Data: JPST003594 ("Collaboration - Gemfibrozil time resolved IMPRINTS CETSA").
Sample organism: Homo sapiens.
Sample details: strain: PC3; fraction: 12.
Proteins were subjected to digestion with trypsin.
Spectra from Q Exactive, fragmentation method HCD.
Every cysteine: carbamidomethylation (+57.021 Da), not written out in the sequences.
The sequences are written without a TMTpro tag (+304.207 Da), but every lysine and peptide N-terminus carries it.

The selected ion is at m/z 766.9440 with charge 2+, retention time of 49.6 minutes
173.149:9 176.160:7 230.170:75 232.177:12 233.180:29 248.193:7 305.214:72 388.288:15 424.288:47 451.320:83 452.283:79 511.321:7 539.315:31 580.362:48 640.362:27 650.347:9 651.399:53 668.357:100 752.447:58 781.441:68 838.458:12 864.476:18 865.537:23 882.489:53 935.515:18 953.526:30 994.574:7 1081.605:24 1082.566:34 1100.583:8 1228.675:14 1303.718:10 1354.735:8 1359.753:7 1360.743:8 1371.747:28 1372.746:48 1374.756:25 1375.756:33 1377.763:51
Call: FSELTAEK
Conf.: 0.99
PTMs: only the fixed ones
Calculated mass: 1531.8743 Da
Mass error: -0.6 ppm
Share of listed intensity explained: 69%
Protein: T-complex protein 1 subunit epsilon (CCT5, P48643)
Residues: 345-352
Species: Homo sapiens
Residues the ladder does not order: none
Identified fragments:
173.149 9 n/a
176.160 7 n/a
230.170 75 n/a
232.177 12 n/a
233.180 29 n/a
248.193 7 n/a
305.214 72 tag ion
388.288 15 n/a
424.288 47 a_1
451.320 83 y_1
452.283 79 b_1
511.321 7 a_2
539.315 31 b_2
580.362 48 y_2
640.362 27 a_3
650.347 9 b_3-H2O
651.399 53 y_3
668.357 100 b_3
752.447 58 y_4
781.441 68 b_4
838.458 12 n/a
864.476 18 b_5-H2O
865.537 23 y_5
882.489 53 b_5
935.515 18 b_6-H2O
953.526 30 b_6
994.574 7 y_6
1081.605 24 y_7
1082.566 34 b_7
1100.583 8 n/a
1228.675 14 n/a
1303.718 10 n/a
1354.735 8 n/a
1359.753 7 n/a
1360.743 8 n/a
1371.747 28 n/a
1372.746 48 n/a
1374.756 25 n/a
1375.756 33 n/a
1377.763 51 n/a